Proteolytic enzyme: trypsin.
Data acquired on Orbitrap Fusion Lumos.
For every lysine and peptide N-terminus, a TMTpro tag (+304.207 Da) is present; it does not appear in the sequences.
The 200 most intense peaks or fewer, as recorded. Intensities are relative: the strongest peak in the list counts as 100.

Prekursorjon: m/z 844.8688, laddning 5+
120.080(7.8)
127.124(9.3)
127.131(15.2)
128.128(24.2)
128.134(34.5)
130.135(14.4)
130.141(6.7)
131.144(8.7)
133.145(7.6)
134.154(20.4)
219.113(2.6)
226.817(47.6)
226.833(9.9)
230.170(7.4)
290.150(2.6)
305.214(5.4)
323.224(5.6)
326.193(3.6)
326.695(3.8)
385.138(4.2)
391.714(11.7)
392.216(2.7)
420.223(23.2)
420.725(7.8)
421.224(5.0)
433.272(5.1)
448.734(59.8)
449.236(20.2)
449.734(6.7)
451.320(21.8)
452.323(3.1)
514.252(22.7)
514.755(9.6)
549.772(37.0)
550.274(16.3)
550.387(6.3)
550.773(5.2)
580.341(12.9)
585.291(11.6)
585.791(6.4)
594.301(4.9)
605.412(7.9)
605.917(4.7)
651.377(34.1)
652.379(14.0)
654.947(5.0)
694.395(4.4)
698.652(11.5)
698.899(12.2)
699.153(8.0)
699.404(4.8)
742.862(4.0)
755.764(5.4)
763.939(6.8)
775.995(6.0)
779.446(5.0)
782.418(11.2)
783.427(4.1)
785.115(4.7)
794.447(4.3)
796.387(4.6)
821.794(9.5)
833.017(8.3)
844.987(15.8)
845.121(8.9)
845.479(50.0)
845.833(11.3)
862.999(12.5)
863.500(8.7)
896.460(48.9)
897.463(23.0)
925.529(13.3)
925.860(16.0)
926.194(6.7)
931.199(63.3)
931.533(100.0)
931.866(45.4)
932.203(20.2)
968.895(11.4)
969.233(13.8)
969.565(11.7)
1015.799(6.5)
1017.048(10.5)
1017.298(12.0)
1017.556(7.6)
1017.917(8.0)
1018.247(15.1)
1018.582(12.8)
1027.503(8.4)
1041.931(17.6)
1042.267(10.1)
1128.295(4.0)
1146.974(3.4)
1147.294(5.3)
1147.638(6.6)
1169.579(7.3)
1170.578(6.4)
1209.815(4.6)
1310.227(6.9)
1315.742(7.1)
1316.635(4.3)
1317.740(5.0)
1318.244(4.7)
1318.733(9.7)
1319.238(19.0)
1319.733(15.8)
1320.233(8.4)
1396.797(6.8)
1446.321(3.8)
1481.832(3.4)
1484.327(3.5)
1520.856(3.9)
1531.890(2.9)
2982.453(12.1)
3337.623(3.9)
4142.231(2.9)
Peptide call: GAFAMGGMAAFIPSKDEEHNNQVLNKVK, 99%
Modified residues: only the fixed ones; Error: +1.1 ppm; Cleavages seen: 15 of 27
Assignments: y1 at 451.32, y2 at 550.39, y5 at 1209.82, y5++ at 605.41, y6++ at 654.95, y8++ at 776.00, y9++ at 833.02, y16+++ at 931.20, y17+++ at 968.90, y18+++ at 1017.92, y23+++ at 1146.97, b2 at 433.27, b3 at 580.34, b4 at 651.38, b5 at 782.42, b7 at 896.46, b8 at 1027.50, b10 at 1169.58, b11 at 1316.64, int. AFA at 290.15, imm. F at 120.08, tag ion at 305.21, reporter at 127.12, reporter at 127.13, reporter at 128.13, reporter at 128.13, reporter at 130.14, reporter at 130.14, reporter at 131.14, reporter at 133.15, reporter at 134.15, y1 iso1 at 452.32, y5++ iso1 at 605.92, b4 iso1 at 652.38, b5 iso1 at 783.43, b7 iso1 at 897.46, y16+++ iso1 at 931.53, y16+++ iso2 at 931.87, y16+++ iso3 at 932.20, y17+++ iso1 at 969.23, y17+++ iso2 at 969.57, y18+++ iso1 at 1018.25, y18+++ iso2 at 1018.58, b10 iso1 at 1170.58